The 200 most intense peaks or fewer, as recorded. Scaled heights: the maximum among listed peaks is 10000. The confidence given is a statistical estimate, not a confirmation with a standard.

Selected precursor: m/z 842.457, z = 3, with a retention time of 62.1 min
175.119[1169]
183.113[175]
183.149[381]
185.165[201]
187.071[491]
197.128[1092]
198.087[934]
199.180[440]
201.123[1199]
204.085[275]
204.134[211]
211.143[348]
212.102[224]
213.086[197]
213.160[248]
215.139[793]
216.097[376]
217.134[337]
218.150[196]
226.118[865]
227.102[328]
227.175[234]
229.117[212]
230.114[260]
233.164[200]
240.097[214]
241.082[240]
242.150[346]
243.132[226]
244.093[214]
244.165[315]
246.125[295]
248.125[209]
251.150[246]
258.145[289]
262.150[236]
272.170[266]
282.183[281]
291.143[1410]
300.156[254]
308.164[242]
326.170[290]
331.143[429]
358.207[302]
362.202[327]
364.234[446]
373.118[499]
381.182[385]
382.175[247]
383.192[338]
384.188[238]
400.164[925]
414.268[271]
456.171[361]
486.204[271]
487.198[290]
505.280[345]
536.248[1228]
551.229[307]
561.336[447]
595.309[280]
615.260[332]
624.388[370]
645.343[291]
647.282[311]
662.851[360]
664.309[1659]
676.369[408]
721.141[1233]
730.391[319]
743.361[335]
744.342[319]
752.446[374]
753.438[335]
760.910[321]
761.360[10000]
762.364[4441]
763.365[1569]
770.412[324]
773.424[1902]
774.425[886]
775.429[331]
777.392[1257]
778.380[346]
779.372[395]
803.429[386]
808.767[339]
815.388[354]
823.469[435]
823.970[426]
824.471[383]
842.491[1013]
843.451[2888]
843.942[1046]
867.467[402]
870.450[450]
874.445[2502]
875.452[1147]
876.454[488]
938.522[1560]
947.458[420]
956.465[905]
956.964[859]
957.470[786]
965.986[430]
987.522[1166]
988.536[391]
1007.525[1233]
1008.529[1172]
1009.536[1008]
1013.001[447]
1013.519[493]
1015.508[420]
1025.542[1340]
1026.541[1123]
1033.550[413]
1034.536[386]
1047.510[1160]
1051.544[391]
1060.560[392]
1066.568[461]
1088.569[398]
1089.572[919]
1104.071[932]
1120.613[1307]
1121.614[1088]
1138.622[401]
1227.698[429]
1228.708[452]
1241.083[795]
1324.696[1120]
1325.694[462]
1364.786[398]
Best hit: ILHFLQDASIGELTLIPQC[Propionamide]SQK
ID confidence: 0.90
Runners-up: none in contention
PTMs: propionamide on C19 | Elemental formula: C113H185N29O34S | Theoretical neutral mass: 2524.3359 Da | Bond coverage: 16 of 21 | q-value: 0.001 | Protein match: SWI/SNF-related matrix-associated actin-dependent regulator of chromatin subfamily A containing DEAD/H box 1 (SMARCAD1, Q9H4L7) | Taxon: Homo sapiens | Measured neutral mass: 2524.349 Da | Stretches of unproven order: F4-L5, G11-E12, S20-K22
Fragment matches:
y3 +SQK	362.20
y4 +C[Propionamide]	536.25
y5 +Q	664.31
y6 +P	761.36
y6 2+	381.18
y7 +I	874.45
y8 +L	987.52
y9 +T	1088.57
b2 +IL	227.18
b3 +H	364.23
b5 +FL	624.39
b6 +Q	752.45
b7 +D	867.47
b8 +A	938.52
b9 +S	1025.54
b10 +I	1138.62
b12 +GE	1324.70
b12 2+	662.85
y2-NH3	258.15
y5-NH3	647.28
y6-H2O	743.36
y6-NH3	744.34
b9-H2O	1007.53
b10-H2O	1120.61
b14-H2O 2+	760.91
a2	199.18
int. SI-H2O	183.11
int. IP-CO	183.15
int. DA	187.07
int. LT-H2O	197.13
int. SQ-H2O	198.09
int. SI	201.12
int. IP	211.14
int. LT	215.14
int. SQ	216.10
int. PQ	226.12
int. LQ	242.15
int. EL	243.13
int. QD	244.09
int. LH	251.15
int. IGE	300.16
int. PQC[Propionamide]	400.16
int. PQC[Propionamide]S	487.20
y6 M+1	762.36
y6 M+2	763.37
y7 M+1	875.45
y7 M+2	876.45
b9-H2O M+1	1008.53
b9-H2O M+2	1009.54
b9 M+1	1026.54
b10-H2O M+1	1121.61
b12 M+1	1325.69

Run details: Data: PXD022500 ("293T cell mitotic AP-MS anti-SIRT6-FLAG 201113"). Taxon: Homo sapiens. Conditions of this sample: strain: HEK293T; material: cells; treatment: paclitaxel (mitotic arrest); time: mitosis; medium: DMEM with 10% fetal bovine serum; extract: anti-FLAG immunoprecipitation, in-gel digest. The digesting enzyme was trypsin. Peptides were fragmented with HCD and the spectra were recorded on Q Exactive HF.